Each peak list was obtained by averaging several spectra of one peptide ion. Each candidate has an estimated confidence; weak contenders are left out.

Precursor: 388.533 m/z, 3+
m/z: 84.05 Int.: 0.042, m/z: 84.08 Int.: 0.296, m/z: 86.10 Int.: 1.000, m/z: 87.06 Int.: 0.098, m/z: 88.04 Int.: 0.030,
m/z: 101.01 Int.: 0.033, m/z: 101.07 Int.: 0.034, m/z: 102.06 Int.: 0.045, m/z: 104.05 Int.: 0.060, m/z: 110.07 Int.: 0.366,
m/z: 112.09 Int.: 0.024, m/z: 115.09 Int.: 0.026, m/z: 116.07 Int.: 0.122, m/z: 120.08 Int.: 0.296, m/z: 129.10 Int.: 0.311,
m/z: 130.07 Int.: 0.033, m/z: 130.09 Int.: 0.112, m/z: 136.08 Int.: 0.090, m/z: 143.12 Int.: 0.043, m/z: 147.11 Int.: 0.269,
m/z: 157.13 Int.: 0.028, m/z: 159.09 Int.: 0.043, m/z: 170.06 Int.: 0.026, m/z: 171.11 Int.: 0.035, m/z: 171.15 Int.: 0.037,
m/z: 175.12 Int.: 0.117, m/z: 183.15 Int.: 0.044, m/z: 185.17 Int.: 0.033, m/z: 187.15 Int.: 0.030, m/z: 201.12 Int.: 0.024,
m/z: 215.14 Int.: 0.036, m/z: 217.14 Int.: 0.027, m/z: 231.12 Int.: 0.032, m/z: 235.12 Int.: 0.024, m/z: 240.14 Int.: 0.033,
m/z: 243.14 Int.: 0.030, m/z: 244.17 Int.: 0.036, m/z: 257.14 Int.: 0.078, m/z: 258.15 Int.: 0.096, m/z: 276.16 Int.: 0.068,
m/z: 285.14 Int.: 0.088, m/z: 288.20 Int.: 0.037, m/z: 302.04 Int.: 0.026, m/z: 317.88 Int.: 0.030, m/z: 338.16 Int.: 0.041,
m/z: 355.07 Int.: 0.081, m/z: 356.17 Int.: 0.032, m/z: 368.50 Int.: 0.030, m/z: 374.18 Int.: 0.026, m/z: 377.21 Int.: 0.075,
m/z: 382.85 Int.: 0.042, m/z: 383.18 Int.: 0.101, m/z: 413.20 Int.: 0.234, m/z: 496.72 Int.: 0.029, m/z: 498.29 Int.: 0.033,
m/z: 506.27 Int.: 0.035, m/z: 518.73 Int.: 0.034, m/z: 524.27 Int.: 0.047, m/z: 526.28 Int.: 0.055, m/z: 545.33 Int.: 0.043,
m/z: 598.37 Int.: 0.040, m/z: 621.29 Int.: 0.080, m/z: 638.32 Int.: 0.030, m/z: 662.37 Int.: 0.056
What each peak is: E-H2O immonium 84.05, K-NH3 immonium 84.08, L/I immonium 86.10, N immonium 87.06, E immonium 102.06, H immonium 110.07, F immonium 120.08, y1-H2O 129.10, y2-NH3 2+ 130.07, y1-NH3 130.09, int. GL-CO 143.12, y1 147.11, int. GL 171.11, a2 257.14, y2-H2O 258.15, y2 276.16, b2 285.14, b3-H2O 338.16, b3 356.17, b4 413.20, a5 498.29, y4 524.27, b5 526.28, y5-NH3 621.29, y5 638.32
Rank 1: HFAGLNFTEK, near certain, 99%
PTMs: none; Chemical formula: C54H78N14O15; Calculated mass: 1162.5771 Da; Backbone bonds with an ion: 7 of 9; Species: Escherichia coli; Stretches of unproven order: H1-F2, F7-T8

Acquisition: Species: Escherichia coli. The technique used to fragment the peptides was HCD.